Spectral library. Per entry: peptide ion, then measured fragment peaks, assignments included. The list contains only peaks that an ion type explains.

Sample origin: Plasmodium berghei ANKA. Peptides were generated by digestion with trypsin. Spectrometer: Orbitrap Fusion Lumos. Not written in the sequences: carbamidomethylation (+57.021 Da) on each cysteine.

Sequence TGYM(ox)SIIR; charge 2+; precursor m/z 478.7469
BEGIN PEAKS
131.082,163 a2
136.076,999 Y immonium
159.077,142 b2
175.119,246 y1
488.320,710 y4
571.357,538 y5-CH4SO
635.355,517 y5
734.418,194 y6-CH4SO
855.440,355 y7
END PEAKS
Conf.: 0.99

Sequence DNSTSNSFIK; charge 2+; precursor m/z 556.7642
BEGIN PEAKS
129.102,291 y1-H2O
130.087,168 y1-NH3
147.113,396 y1
202.083,317 a2
212.067,187 b2-H2O
213.051,319 b2-NH3
230.078,755 b2
260.198,221 y2
299.099,167 b3-H2O
407.266,122 y3
608.340,130 y5
695.375,942 y6
796.421,542 y7
883.454,999 y8
END PEAKS
Conf.: 0.99

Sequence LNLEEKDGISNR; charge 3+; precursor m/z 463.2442
BEGIN PEAKS
175.119,269 y1
200.140,657 a2
211.109,213 b2-NH3
228.135,744 b2
258.146,214 GIS internal
376.195,999 y3
515.253,482 y9-H2O(2+)
524.262,252 y9(2+)
546.301,902 y5
580.801,630 y10(2+)
629.306,291 y11-NH3(2+)
637.824,528 y11(2+)
661.329,754 y6
789.421,274 y7
918.466,324 y8
END PEAKS
Conf.: 0.99